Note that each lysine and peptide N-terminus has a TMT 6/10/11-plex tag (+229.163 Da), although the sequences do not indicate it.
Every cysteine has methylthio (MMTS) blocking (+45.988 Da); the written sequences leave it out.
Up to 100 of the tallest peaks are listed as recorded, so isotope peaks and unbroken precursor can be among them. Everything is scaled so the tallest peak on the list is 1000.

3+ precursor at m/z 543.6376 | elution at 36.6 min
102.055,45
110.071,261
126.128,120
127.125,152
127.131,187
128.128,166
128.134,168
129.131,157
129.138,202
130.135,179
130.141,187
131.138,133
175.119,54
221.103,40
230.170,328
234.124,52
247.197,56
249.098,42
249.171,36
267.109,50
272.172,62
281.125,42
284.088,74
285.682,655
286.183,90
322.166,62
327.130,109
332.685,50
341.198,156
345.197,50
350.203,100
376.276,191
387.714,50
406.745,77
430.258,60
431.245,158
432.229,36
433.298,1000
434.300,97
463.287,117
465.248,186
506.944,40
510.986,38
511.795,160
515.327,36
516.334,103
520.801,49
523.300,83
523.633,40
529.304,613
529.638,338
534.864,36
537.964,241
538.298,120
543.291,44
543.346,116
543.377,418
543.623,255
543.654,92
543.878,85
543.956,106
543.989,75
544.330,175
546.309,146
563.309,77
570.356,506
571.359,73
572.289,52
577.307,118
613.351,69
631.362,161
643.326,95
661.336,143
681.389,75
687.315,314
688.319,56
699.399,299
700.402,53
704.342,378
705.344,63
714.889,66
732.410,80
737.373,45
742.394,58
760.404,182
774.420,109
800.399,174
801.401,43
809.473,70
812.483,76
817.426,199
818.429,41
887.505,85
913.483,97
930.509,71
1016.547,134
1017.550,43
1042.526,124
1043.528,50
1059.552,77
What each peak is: 102.055: immonium E | 110.071: immonium H | 126.128: reporter ion | 127.125: reporter ion | 127.131: reporter ion | 128.128: reporter ion | 128.134: reporter ion | 129.131: reporter ion | 129.138: reporter ion | 130.135: reporter ion | 130.141: reporter ion | 131.138: reporter ion | 230.170: whole tag | 249.098: internal EH-H2O | 267.109: internal EH | 285.682: y3++ | 286.183: y3++ 13C | 341.198: y4-H2O++ | 345.197: b1 | 350.203: y4++ | 376.276: y1 | 406.745: y5++ | 432.229: b2 | 433.298: y2 | 434.300: y2 13C | 463.287: y6++ | 511.795: y7-H2O++ | 520.801: y7++ | 537.964: precursor-NH3+++ | 538.298: precursor-NH3+++ 13C | 570.356: y3 | 571.359: y3 13C | 572.289: b3-NH3 | 681.389: y4-H2O | 687.315: b4-NH3 | 688.319: b4-NH3 13C | 699.399: y4 | 700.402: y4 13C | 704.342: b4 | 705.344: b4 13C | 800.399: b5-NH3 | 801.401: b5-NH3 13C | 812.483: y5 | 817.426: b5 | 818.429: b5 13C | 913.483: b6-NH3 | 930.509: b6 | 1042.526: b7-NH3 | 1043.528: b7-NH3 13C | 1059.552: b7
Possible peptides: {"DSR(cit)DLLEHGK": "highly likely"}
Formula: C64[13C]8H119N17[15N]2O23 | Intensity explained: 60% | Backbone bonds with an ion: 9 of 9 | Order not shown by the fragments: none

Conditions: Species sampled: Mus musculus. Conditions of this sample: strain: C57BL/6J; material: quadriceps muscle; extract: TiO2 phosphopeptide enrichment (acetyl-lysine flow-through); sex: male; mixed groups: young, aged, aged + Corylin, pooled reference. The digesting enzyme was trypsin. Acquisition instrument: Orbitrap Fusion Lumos.